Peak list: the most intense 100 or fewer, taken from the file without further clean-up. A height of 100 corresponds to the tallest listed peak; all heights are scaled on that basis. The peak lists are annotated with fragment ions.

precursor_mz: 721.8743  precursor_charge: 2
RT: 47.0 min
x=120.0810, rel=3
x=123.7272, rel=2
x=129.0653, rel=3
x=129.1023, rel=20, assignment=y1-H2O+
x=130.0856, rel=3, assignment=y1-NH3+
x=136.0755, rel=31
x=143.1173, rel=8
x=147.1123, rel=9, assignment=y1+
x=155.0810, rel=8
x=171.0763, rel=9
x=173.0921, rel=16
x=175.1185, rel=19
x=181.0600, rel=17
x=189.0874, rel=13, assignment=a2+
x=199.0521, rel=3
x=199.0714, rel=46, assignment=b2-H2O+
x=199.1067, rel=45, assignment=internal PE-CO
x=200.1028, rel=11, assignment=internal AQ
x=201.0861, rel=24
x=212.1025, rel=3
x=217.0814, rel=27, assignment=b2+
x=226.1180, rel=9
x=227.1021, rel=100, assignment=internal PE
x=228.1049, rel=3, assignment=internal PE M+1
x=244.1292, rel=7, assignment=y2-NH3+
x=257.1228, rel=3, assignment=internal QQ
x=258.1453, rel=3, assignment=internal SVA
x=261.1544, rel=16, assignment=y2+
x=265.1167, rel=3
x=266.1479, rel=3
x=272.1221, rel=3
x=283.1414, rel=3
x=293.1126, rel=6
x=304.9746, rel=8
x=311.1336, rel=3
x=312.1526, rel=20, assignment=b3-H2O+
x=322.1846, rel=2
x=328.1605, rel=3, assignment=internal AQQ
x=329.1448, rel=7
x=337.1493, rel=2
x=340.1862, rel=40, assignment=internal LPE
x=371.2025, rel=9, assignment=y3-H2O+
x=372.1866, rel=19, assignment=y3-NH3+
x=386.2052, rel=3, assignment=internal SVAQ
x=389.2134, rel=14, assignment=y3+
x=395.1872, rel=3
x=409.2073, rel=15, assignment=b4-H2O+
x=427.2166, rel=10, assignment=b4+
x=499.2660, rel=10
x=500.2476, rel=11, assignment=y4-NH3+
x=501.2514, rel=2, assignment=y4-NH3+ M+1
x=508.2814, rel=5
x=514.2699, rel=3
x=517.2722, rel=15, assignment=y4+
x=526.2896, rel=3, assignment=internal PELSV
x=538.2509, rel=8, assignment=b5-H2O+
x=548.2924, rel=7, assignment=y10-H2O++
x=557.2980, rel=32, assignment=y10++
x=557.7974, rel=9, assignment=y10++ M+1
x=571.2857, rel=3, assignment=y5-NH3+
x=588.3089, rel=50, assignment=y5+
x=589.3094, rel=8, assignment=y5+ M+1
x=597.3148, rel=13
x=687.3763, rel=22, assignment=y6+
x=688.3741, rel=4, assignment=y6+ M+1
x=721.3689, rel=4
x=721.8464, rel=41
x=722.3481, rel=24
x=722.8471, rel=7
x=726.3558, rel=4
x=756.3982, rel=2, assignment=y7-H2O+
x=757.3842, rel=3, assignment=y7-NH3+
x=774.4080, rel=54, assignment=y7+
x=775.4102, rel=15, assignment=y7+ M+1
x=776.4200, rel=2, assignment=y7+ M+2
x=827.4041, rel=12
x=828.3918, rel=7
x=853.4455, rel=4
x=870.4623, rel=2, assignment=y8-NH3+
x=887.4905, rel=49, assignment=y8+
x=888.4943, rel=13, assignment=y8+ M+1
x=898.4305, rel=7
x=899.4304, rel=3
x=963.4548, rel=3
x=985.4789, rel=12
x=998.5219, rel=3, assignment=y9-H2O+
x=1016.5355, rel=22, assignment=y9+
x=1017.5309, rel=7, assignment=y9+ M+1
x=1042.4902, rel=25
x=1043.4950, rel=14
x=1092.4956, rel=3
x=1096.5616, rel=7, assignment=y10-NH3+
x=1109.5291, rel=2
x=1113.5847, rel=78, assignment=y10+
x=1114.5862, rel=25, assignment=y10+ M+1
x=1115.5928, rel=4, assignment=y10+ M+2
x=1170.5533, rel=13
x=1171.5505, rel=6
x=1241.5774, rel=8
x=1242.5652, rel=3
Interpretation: ESLPELSVAQQNK
Assignment confidence: very strong, 99%
Not ruled out: none in contention
PTMs: none
Calculated mass: 1441.7413 Da
Bond coverage: 11 of 12
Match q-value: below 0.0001
Protein match: COP9 signalosome complex subunit 7b (Cops7b, Q8BV13)
Protein positions: 83-95
Taxon: Mus musculus
Neutral mass: 1441.734 Da

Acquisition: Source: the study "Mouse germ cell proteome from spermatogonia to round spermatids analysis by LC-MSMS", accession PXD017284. Sample: Mus musculus. The sample: material: male germ cells; time: round spermatids; fraction: fraction 1. Digestion was done with trypsin. Instrument: Q Exactive HF; fragmentation: HCD.